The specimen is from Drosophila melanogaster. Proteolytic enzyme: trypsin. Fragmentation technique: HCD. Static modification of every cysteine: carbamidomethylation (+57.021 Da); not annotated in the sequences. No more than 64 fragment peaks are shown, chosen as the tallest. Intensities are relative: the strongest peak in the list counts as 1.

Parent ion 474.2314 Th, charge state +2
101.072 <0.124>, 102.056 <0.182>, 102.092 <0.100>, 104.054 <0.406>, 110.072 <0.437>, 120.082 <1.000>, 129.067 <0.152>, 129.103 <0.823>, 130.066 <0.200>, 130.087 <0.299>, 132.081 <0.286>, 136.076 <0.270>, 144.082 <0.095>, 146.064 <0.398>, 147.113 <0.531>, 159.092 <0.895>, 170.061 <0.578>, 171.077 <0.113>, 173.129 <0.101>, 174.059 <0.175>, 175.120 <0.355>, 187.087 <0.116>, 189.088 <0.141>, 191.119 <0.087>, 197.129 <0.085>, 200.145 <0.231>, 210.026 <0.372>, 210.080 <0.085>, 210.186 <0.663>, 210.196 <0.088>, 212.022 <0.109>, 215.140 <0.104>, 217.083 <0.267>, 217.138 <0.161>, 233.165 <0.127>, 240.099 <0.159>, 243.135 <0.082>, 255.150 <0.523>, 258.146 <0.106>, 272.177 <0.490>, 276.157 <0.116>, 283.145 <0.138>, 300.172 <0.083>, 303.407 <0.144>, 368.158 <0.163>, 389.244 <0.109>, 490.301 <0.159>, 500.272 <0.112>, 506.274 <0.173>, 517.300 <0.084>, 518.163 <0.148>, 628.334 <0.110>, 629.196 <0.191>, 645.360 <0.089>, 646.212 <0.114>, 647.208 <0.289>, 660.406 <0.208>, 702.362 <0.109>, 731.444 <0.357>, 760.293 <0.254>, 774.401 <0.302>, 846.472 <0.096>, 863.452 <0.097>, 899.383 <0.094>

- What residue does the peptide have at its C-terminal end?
  Lysine (K).

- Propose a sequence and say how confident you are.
  (ac)-MEQQLEK
Confidence: secure, 99%
Other candidates: nothing close

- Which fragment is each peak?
  147.113 y1+; 276.157 y2+; 389.244 y3+; 517.300 y4+; 645.360 y5+; 774.401 y6+; 174.059 b1+; 129.103 y1-H2O+; 130.087 y1-NH3+; 258.146 y2-H2O+; 500.272 y4-NH3+; 628.334 y5-NH3+; 146.064 a1+; 101.072 immonium Q; 102.056 immonium E; 104.054 immonium M

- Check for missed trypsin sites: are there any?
  Count: 0.